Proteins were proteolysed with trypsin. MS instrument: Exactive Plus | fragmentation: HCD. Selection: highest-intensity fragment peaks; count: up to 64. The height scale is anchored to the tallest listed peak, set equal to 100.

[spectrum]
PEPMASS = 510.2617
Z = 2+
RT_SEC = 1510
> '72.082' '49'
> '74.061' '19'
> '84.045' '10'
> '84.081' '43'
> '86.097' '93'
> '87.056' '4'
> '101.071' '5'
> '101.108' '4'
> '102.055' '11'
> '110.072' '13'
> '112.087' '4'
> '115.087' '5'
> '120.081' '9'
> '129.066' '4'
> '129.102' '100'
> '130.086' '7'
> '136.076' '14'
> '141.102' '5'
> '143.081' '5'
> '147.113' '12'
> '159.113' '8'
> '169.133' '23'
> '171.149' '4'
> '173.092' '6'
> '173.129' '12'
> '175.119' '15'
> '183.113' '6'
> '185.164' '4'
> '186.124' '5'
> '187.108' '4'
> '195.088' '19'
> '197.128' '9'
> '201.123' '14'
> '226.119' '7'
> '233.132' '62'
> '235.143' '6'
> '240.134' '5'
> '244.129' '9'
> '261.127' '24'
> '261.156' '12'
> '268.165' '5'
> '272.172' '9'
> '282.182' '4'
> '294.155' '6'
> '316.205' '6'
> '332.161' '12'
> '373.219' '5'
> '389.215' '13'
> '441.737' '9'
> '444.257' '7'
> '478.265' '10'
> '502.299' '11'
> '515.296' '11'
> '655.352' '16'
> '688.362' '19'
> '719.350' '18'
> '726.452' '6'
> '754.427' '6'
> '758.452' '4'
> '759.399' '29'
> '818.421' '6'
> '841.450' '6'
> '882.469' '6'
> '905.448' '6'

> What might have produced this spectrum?
M[Oxidation]LAGELGANK
Conf.: 0.99

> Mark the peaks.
{"147.11": "y1", "261.16": "y2", "389.22": "y4", "502.30": "y5", "688.36": "y7", "759.40": "y8", "261.13": "b2", "332.16": "b3", "129.10": "y1-H2O", "130.09": "y1-NH3", "244.13": "y2-NH3", "197.13": "b2-CH4SO", "268.17": "b3-CH4SO", "233.13": "a2", "478.27": "parent-CH4SO(2+)", "84.05": "E-H2O immonium", "84.08": "K-NH3 immonium", "86.10": "L/I immonium", "87.06": "N immonium", "101.11": "K immonium", "102.06": "E immonium"}

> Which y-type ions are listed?
y1, y2, y4, y5, y7 and y8.

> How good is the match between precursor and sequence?
A theoretical m/z of 510.2631 puts the error at -2.8 ppm.